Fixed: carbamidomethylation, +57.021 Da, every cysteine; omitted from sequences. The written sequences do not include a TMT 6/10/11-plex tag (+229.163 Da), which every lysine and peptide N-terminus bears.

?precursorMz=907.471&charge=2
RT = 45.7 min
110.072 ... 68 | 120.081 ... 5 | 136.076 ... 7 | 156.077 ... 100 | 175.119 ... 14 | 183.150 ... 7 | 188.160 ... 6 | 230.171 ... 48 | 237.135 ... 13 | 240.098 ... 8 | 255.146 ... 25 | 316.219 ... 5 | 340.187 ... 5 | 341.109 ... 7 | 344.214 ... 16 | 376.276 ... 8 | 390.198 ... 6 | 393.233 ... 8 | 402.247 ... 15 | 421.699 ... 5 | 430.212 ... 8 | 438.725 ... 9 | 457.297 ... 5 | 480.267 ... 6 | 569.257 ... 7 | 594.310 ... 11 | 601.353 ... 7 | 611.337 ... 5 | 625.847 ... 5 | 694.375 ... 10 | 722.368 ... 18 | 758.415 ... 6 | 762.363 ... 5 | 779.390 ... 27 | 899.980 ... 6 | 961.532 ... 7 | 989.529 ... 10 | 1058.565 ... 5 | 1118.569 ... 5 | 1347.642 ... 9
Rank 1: YSNQGPLENDLVVH
Probability: 99%
Mods: only the fixed ones
Monoisotopic mass: 1812.9209 Da
Matched intensity: 71%
Cleavages seen: 10 of 13
From protein: Phosphorylase b kinase regulatory subunit beta (Phkb, Q7TSH2)
Order not fixed by the main ion series: P6-L7, N9-D10, L11-V12
Peak identities: 110.072 -> Imm-H, 136.076 -> Imm-Y, 156.077 -> y1, 230.171 -> intact tag, 237.135 -> y2-H2O, 255.146 -> y2, 340.187 -> int(PLE), 393.233 -> b1, 480.267 -> b2, 569.257 -> int(PLEND), 594.310 -> b3, 694.375 -> a4, 722.368 -> b4, 762.363 -> b5-NH3, 779.390 -> b5, 961.532 -> a7, 989.529 -> b7, 1118.569 -> b8, 1347.642 -> b10

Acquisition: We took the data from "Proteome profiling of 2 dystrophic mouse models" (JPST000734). This sample is of Mus musculus origin. The sample: strain: C57BL/6 background; material: tibialis anterior muscle; health: mixed: healthy and Duchenne muscular dystrophy models; multiplexed genotypes: wild type, mdx, mdx52 (3 mice each); fraction: IEF fraction 40. Proteolysis was carried out with trypsin. Spectra from Q Exactive, fragmentation method HCD.